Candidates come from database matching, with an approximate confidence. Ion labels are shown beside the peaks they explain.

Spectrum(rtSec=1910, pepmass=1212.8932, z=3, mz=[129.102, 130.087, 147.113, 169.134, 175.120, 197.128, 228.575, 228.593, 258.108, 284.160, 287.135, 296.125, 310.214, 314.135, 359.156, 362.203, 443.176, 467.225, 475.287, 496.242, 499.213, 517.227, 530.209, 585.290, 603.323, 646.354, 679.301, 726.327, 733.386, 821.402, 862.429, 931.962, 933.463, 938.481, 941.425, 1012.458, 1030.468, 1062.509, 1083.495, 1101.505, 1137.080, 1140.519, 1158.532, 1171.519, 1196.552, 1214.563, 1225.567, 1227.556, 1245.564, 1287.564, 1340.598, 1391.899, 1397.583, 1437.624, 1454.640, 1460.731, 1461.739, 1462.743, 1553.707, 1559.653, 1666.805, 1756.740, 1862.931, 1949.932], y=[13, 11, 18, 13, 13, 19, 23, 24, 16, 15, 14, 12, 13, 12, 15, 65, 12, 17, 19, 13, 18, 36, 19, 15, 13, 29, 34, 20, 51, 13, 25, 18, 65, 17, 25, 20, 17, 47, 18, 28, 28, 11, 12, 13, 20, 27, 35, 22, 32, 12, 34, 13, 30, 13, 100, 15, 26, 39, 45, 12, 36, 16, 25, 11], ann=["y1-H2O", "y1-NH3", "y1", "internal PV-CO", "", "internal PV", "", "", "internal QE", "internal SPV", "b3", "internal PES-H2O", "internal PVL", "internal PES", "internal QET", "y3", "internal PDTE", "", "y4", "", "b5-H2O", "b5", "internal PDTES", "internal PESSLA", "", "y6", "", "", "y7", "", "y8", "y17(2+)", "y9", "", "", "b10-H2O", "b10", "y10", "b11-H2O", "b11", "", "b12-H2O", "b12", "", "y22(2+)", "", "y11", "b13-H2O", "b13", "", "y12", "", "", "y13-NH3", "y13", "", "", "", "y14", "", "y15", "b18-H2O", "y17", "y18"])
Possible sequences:
1. SAQETPESSLAGSPDTESPVLVNDYEAESGNISQK (99%)
Mods: none | Share of listed intensity explained: 72% | Bond coverage: 21 of 34 | Source protein: Pericentriolar material 1 protein (PCM1, Q15154) | Protein's organism: Homo sapiens | Neutral mass: 3635.658 Da | Order taken from the database: S1-Q3, E4-T5, P6-L10, P14-E17, P19-V20, G30-N31, S33-Q34

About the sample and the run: Sample origin: Homo sapiens. The study characterises the protein content of stress granules in a neural human cell model carrying wild-type FUS or the ALS-linked FUS P525L mutant. Stress granules induced by arsenite were immunoprecipitated through GFP-tagged G3BP1, with beads-only controls, in triplicate. The protease used was trypsin. Mass spectrometer Orbitrap Exploris 480, fragmentation HCD.